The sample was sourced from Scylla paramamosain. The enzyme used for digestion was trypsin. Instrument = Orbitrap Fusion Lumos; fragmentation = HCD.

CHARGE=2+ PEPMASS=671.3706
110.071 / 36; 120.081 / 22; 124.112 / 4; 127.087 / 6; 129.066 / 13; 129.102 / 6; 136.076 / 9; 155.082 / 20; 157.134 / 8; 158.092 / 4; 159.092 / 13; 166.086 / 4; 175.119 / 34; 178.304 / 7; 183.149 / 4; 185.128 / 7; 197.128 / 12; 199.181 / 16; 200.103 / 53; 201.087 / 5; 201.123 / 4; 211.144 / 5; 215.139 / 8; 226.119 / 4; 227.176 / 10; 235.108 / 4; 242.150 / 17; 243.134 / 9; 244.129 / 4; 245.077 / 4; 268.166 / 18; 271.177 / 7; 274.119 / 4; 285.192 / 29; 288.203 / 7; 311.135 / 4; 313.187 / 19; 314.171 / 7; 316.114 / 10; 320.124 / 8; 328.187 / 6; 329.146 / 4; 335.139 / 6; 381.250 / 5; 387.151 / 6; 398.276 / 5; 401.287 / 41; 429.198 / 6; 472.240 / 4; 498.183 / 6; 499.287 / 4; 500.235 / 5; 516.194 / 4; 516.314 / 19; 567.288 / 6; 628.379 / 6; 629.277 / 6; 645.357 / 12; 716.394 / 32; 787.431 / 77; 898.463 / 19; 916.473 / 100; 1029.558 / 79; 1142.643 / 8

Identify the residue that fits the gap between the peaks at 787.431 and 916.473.
Peak-to-peak difference 129.042; matches glutamate (E), residue mass 129.043.

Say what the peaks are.
y1: 175.119
y2: 288.203
y3: 401.287
y4: 516.314
y5: 645.357
y6: 716.394
y7: 787.431
y8: 916.473
y9: 1029.558
y10: 1142.643
b2: 129.066
b3: 200.103
b4: 313.187
y1-NH3: 158.092
y2-NH3: 271.177
y4-NH3: 499.287
y8-H2O: 898.463
a4: 285.192
int(AL-CO): 157.134
int(AL): 185.128
int(LL-CO): 199.181
int(EA): 201.087
int(LE-CO): 215.139
int(LL): 227.176
int(GAL): 242.150
int(LE): 243.134
int(ED): 245.077
int(LEA): 314.171
int(AED): 316.114
int(AAED): 387.151
int(AEDL): 429.198

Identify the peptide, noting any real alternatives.
AGALLEAAEDLIR (near certain)

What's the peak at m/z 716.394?
The ion observed at m/z 716.394 is y6. It represents the last 6 residues (AEDLIR), charge 1+.